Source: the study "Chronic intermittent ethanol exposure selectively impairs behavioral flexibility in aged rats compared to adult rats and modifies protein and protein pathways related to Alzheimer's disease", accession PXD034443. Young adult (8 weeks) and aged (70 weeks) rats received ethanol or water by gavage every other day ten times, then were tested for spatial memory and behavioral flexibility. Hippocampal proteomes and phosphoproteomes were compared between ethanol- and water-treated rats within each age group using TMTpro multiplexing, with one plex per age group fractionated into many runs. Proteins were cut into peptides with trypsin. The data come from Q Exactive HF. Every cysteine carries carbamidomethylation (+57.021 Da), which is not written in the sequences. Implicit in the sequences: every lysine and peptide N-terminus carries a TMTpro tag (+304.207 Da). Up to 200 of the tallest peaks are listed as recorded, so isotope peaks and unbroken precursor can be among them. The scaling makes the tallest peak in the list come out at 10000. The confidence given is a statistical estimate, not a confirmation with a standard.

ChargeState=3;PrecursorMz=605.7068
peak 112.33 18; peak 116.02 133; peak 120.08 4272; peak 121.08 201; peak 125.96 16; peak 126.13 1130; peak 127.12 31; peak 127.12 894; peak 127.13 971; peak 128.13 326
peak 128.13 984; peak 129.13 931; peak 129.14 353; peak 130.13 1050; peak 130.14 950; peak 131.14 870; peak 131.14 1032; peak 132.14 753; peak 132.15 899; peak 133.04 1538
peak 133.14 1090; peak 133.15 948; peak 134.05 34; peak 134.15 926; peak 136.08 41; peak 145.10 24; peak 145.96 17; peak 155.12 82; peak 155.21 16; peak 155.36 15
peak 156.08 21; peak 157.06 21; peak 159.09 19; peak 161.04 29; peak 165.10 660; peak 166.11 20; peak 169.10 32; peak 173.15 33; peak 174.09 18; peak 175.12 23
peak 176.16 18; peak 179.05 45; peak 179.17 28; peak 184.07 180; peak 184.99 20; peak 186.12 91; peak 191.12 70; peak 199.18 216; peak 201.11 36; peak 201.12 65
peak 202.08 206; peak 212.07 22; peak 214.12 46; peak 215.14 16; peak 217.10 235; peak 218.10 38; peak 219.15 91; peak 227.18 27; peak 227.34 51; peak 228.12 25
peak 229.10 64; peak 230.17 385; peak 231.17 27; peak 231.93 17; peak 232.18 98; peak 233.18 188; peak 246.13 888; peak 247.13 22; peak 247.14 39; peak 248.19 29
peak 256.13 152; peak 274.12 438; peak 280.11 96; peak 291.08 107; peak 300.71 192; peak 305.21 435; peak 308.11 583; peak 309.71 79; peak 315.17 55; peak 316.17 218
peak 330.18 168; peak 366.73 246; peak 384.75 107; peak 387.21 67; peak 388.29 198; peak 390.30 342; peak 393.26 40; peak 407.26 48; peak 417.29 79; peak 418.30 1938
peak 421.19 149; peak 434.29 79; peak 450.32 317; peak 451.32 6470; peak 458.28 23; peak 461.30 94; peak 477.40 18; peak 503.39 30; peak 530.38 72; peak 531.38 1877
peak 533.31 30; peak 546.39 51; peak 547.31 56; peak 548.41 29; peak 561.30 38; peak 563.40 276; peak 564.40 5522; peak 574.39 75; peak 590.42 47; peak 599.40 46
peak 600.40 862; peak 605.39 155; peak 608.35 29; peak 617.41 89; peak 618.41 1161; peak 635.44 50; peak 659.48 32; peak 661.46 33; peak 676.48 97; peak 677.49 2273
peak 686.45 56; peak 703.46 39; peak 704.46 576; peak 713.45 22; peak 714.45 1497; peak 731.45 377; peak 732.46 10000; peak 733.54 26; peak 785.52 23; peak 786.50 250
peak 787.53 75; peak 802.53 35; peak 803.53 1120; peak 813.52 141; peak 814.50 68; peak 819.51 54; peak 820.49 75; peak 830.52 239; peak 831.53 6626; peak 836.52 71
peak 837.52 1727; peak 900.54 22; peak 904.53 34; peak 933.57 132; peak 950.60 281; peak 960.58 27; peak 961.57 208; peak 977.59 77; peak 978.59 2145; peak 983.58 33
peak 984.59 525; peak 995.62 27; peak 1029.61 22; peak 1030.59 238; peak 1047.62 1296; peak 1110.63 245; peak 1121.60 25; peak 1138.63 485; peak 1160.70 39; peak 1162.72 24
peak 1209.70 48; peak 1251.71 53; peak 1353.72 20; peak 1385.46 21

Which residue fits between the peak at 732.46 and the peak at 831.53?
The separation is 99.07, consistent with valine (V) at residue mass 99.07.

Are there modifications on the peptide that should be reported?
No reportable modification.

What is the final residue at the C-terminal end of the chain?
That is lysine (K).

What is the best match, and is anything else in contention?
ILSNVFCLIK, 99%

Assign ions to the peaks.
imm. F 120.08, imm. F isotope 121.08, reporter 126.13, reporter 127.12, reporter 127.12, reporter 127.13, reporter 128.13, reporter 128.13, reporter 129.13, reporter 129.14, reporter 130.13, reporter 130.14, reporter 131.14, reporter 131.14, reporter 132.14, reporter 132.15, imm. C(cam) 133.04, reporter 133.14, reporter 133.15, imm. C(cam) isotope 134.05, reporter 134.15, int. SN-CO 174.09, int. SN-H2O 184.07, int. NV-CO 186.12, int. LI-CO 199.18, int. LS 201.12, int. SN 202.08, int. NV 214.12, int. VF-CO 219.15, int. LI 227.18, int. CL-CO 246.13, int. CL-CO isotope 247.13, int. VF 247.14, int. CL 274.12, int. FC-CO 280.11, intact tag 305.21, int. FC 308.11, int. LSN 315.17, int. CLI 387.21, a1+ 390.30, b1+ 418.30, int. FCL 421.19, y1-NH3+ 434.29, y1+ 451.32, a2+ 503.39, b2+ 531.38, y2-H2O+ 546.39, y2+ 564.40, a3+ 590.42, b3-H2O+ 600.40, b3+ 618.41, y3-H2O+ 659.48, y3+ 677.49, a4+ 704.46, b4-H2O+ 714.45, b4+ 732.46, a5+ 803.53, b5-H2O+ 813.52, b5-NH3+ 814.50, y4-H2O+ 819.51, y4-NH3+ 820.49, b5+ 831.53, y4+ 837.52, a6+ 950.60, b6-H2O+ 960.58, b6-NH3+ 961.57, b6+ 978.59, y5+ 984.59, a7+ 1110.63, b7-NH3+ 1121.60, b7+ 1138.63, b8+ 1251.71

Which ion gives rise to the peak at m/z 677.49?
m/z 677.49 corresponds to y3+, i.e. the last 3 residues (LIK), charge 1+.